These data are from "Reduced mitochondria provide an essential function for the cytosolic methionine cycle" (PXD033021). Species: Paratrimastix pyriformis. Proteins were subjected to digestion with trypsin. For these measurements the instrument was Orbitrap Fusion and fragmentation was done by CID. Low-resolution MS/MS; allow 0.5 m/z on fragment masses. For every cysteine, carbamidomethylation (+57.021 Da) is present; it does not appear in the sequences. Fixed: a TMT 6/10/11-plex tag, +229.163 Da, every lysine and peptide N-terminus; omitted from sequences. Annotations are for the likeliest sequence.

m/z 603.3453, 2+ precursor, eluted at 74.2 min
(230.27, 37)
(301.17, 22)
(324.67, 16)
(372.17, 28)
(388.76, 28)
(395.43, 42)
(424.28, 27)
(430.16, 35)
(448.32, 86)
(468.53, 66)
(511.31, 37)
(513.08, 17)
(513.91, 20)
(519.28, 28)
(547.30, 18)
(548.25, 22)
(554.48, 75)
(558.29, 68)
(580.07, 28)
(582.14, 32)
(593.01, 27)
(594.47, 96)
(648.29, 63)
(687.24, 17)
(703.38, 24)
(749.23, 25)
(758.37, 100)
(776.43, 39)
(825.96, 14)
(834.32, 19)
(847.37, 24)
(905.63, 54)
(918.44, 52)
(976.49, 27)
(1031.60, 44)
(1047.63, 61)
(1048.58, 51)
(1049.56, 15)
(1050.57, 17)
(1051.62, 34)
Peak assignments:
430.16	y4
558.29	y5
687.24	y6
834.32	y7
905.63	y8
301.17	b1
372.17	b2
519.28	b3
648.29	b4
776.43	b5
847.37	b6
918.44	b7
1031.60	b8
758.37	b5-H2O
594.47	precursor-H2O^2
Possible identities:
  AAFEQAALR 99%
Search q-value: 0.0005 | Protein: Polymorphic outer membrane protein (PAPYR_6115, A0ABQ8UFY3) | Taxon: Paratrimastix pyriformis | Measured neutral mass: 1204.676 Da | Order not fixed by the main ion series: none